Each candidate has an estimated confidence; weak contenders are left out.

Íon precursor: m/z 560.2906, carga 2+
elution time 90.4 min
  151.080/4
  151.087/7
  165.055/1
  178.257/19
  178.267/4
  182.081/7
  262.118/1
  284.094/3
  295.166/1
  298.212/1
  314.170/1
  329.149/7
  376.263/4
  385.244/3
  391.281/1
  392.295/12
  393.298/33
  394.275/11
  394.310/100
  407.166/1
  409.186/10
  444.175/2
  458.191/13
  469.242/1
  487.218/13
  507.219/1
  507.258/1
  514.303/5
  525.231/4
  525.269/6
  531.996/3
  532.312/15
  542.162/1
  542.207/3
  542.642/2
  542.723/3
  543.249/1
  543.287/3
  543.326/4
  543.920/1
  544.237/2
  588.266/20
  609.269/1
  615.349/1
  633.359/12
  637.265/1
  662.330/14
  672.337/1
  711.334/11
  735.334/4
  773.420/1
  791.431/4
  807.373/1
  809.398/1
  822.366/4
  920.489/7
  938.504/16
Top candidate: ALLSFTSAFY
Chance of being right: 0.99
Modifications: none | Precursor error: +1.6 ppm | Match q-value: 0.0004 | Protein match: Serine incorporator 3 (SERINC3, Q13530) | Location: 205-214 | Species: Homo sapiens | Neutral mass: 1118.567 Da
Marked peaks: 588.266 y5, 938.504 b9, 532.312 b5, 487.218 y4, 633.359 b6, 182.081 y1, 920.489 b9-H2O, 329.149 y2, 514.303 b5-H2O, 735.334 y6, 791.431 b8, 822.366 y7, 385.244 b4, 773.420 b8-H2O, 615.349 b6-H2O, 298.212 b3
Likely interfering peptide: NFFPGVFEY, charge 2, m/z 560.26; its peaks: 262.118 b2, 409.186 b3, 458.191 y3, 662.330 b6, 711.334 y6, 809.398 b7

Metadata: Sampled organism(s): Homo sapiens. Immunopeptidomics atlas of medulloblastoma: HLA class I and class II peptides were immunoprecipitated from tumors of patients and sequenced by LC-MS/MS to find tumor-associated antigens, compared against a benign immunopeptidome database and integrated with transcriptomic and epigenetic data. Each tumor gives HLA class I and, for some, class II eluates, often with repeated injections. Conditions of this sample: material: brain tumor tissue; clinical group: medulloblastoma; extract: HLA class I immunoprecipitation (W6/32). Note that the peptides were measured with no protease digestion. Acquisition: CID on Orbitrap Fusion Lumos.